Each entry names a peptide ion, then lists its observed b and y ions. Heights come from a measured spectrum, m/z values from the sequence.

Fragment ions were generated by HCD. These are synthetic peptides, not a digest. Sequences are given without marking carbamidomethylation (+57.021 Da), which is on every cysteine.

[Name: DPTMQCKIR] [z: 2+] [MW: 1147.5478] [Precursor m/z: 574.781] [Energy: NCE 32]
1) 517.2677   100 (y8++)
2) 704.3872   36 (y5)
3) 835.4277   34 (y6)
4) 936.4753   28 (y7)
5) 576.3286   19 (y4)
6) 468.7413   17 (y7++)
7) 314.1347   17 (b3)
8) 175.1190   12 (y1)
9) 213.0870   10 (b2)
10) 418.2175   10 (y6++)
11) 288.2030   6 (y2)
12) 416.2980   4 (y3)
13) 573.2337   2 (b5)
14) 445.1751   2 (b4)
15) 352.6972   2 (y5++)
16) 974.4434   1 (b8)
17) 1033.5281   1 (y8)
18) 733.2643   1 (b6)
19) 861.3593   1 (b7)

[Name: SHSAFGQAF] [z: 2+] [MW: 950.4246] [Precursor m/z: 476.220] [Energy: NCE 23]
1) 715.3158   100 (b7)
2) 786.3529   99 (b8)
3) 166.0863   96 (y1)
4) 237.1234   58 (y2)
5) 358.1616   31 (b7++)
6) 393.6801   30 (b8++)
7) 530.2358   17 (b5)
8) 587.2573   11 (b6)
9) 383.1674   6 (b4)
10) 225.0982   4 (b2)
11) 312.1302   2 (b3)
12) 294.1323   2 (b6++)
13) 422.2034   2 (y4)
14) 727.3409   1 (y7)
15) 640.3090   1 (y6)

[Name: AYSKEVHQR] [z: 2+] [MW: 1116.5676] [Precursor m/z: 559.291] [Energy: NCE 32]
1) 442.2408   100 (y7++)
2) 175.1190   96 (y1)
3) 883.4744   88 (y7)
4) 668.3475   84 (y5)
5) 539.3049   53 (y4)
6) 523.7725   37 (y8++)
7) 398.7249   31 (y6++)
8) 235.1077   29 (b2)
9) 796.4424   23 (y6)
10) 303.1775   20 (y2)
11) 678.3457   14 (b6)
12) 815.4046   10 (b7)
13) 579.2773   10 (b5)
14) 322.1397   9 (b3)
15) 1046.5377   8 (y8)

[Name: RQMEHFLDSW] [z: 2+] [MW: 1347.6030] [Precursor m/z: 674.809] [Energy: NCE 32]
1) 205.0972   100 (y1)
2) 341.6581   95 (b5++)
3) 682.3090   91 (b5)
4) 529.2478   87 (b8++)
5) 415.1923   63 (b6++)
6) 545.2501   38 (b4)
7) 829.3774   28 (b6)
8) 292.1292   23 (y2)
9) 572.7639   21 (b9++)
10) 1057.4884   21 (b8)
11) 471.7343   20 (b7++)
12) 942.4614   13 (b7)
13) 416.2075   7 (b3)
14) 520.2402   5 (y4)
15) 804.3675   5 (y6)
16) 1144.5204   4 (b9)

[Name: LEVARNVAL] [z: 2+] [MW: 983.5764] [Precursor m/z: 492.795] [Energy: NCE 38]
1) 742.4570   100 (y7)
2) 243.1339   52 (b2)
3) 683.3835   50 (b6)
4) 132.1019   45 (y1)
5) 871.4996   40 (y8)
6) 643.3886   37 (y6)
7) 853.4890   18 (b8)
8) 782.4519   16 (b7)
9) 203.1390   14 (y2)
10) 569.3406   11 (b5)
11) 572.3515   7 (y5)
12) 342.1954   5 (b6++)

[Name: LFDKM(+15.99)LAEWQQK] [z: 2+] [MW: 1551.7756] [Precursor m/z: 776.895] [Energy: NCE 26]
1) 589.3054   100 (y9++)
2) 589.3093   100 (y4)
3) 902.4730   53 (y7)
4) 789.3890   49 (y6)
5) 646.8188   48 (y10++)
6) 718.3519   48 (y5)
7) 1049.5084   39 (y8)
8) 147.1128   37 (y1)
9) 964.4808   35 (b8)
10) 275.1714   33 (y2)
11) 1292.6304   27 (y10)
12) 651.3171   24 (b5)
13) 504.2816   23 (b4)
14) 835.4382   19 (b7)
15) 376.1867   19 (b3)
16) 720.3530   17 (y11++)
17) 1150.5602   15 (b9)
18) 261.1598   15 (b2)
19) 764.4011   15 (b6)
20) 403.2299   11 (y3)

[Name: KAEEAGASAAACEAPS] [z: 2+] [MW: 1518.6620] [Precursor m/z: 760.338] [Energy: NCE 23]
1) 203.1026   100 (y2)
2) 1317.5740   55 (b14)
3) 659.2906   20 (b14++)
4) 623.7720   18 (b13++)
5) 274.1397   11 (y3)
6) 957.4636   9 (b11)
7) 1246.5369   8 (b13)
8) 886.4265   6 (b10)
9) 657.3203   5 (b7)
10) 815.3893   4 (b9)
11) 563.2130   4 (y5)
12) 559.2507   3 (b12++)
13) 1117.4943   3 (b12)
14) 707.8170   3 (b15++)
15) 479.2354   3 (b11++)
16) 529.2617   2 (b5)
17) 634.2501   2 (y6)
18) 744.3522   2 (b8)
19) 863.3564   2 (y9)
20) 403.1823   2 (y4)
21) 458.2245   1 (b4)
22) 705.2872   1 (y7)
23) 443.7169   1 (b10++)
24) 329.1819   1 (b3)
25) 586.2831   1 (b6)
26) 776.3243   1 (y8)
27) 991.4149   1 (y11)
28) 1062.4520   1 (y12)
29) 200.1394   1 (b2)
30) 934.3935   1 (y10)
31) 1191.4946   1 (y13)

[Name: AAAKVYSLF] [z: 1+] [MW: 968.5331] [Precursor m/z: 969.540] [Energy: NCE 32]
1) 441.2820   100 (b5)
2) 342.2136   38 (b4)
3) 604.3453   34 (b6)
4) 804.4614   18 (b8)
5) 691.3774   17 (b7)
6) 756.4291   8 (y6)
7) 214.1186   8 (b3)
8) 143.0815   6 (b2)
9) 827.4662   4 (y7)
10) 279.1703   3 (y2)
11) 628.3341   1 (y5)
12) 529.2657   1 (y4)

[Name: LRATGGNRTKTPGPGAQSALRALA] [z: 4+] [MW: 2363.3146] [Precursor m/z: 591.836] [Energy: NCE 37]
1) 701.4304   100 (y7)
2) 655.8680   64 (b13++)
3) 614.3984   37 (y6)
4) 829.4890   33 (y8)
5) 543.3613   26 (y5)
6) 768.4237   23 (b16++)
7) 957.5476   20 (y10)
8) 512.6182   19 (b16+++)
9) 732.9052   19 (b15++)
10) 555.3044   16 (b17+++)
11) 528.3071   16 (b10++)
12) 900.5261   12 (y9)
13) 488.9392   12 (b15+++)
14) 437.5811   11 (b13+++)
15) 578.8309   10 (b11++)
16) 430.2773   9 (y4)
17) 697.7225   8 (b21+++)
18) 556.3146   7 (y12++)
19) 556.3202   7 (b6)
20) 464.2596   7 (b9++)
21) 469.9320   7 (b14+++)
22) 413.7357   7 (b8++)
23) 527.8038   7 (y11++)
24) 627.3573   5 (b12++)
25) 719.4122   5 (y15++)
26) 584.3151   5 (b18+++)
27) 270.1924   5 (b2)
28) 832.4530   5 (b17++)
29) 418.5739   4 (b12+++)
30) 721.4016   4 (b22+++)
31) 604.8409   4 (y13++)
32) 675.3714   3 (y21+++)
33) 499.2987   3 (b5)
34) 1111.6218   3 (y12)
35) 341.2296   3 (b3)
36) 1054.6003   3 (y11)
37) 847.9866   3 (y17++)
38) 769.9361   2 (y16++)
39) 203.1390   2 (y2)
40) 386.2230   2 (b11+++)
41) 450.7667   1 (y9++)